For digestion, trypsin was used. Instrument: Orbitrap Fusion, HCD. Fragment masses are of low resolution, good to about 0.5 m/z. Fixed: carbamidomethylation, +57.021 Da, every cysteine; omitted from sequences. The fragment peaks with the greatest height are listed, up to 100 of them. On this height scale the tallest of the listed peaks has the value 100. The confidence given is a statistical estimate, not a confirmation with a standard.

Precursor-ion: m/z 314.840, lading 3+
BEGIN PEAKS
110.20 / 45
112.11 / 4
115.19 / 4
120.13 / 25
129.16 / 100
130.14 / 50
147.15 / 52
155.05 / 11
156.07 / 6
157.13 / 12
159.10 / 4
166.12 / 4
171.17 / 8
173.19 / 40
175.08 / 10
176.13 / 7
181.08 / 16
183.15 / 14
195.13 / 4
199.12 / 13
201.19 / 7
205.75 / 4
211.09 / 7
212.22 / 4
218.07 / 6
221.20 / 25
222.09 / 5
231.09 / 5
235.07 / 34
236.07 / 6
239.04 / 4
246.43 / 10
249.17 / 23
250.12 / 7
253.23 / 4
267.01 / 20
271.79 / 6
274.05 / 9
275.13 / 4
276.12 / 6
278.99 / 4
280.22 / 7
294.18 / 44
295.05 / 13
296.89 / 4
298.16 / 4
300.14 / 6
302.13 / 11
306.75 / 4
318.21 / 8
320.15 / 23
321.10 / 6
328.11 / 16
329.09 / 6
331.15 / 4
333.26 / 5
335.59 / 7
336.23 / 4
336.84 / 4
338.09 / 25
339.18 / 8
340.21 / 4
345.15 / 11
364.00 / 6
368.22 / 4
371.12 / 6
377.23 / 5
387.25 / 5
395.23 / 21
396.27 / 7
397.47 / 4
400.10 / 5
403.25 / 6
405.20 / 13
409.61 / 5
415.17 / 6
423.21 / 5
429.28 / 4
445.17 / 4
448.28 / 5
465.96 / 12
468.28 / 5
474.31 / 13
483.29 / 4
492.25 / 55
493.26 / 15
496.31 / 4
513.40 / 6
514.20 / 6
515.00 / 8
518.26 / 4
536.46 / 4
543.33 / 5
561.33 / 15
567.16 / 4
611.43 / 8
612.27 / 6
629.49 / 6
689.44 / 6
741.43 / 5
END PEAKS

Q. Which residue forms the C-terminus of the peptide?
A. K (lysine).

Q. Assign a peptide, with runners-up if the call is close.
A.
1. IAEHPTFK, probability 0.99

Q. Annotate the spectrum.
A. 147.15 is y1; 294.18 is y2; 395.23 is y3; 492.25 is y4; 129.16 is y1-H2O; 157.13 is a2; 110.20 is Imm-H; 120.13 is Imm-F; 396.27 is y3 M+1; 493.26 is y4 M+1

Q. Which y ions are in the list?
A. y1, y2, y3 and y4.

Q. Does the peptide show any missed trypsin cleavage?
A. Zero.

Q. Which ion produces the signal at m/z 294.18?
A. m/z 294.18 represents y2, namely the last 2 residues (FK), charge 1+.

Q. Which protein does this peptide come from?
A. DUF485 domain-containing protein (KEC54_14485, A0A2N9ARI5), residues 36 to 43; the same sequence is also encoded elsewhere (other genes: 1).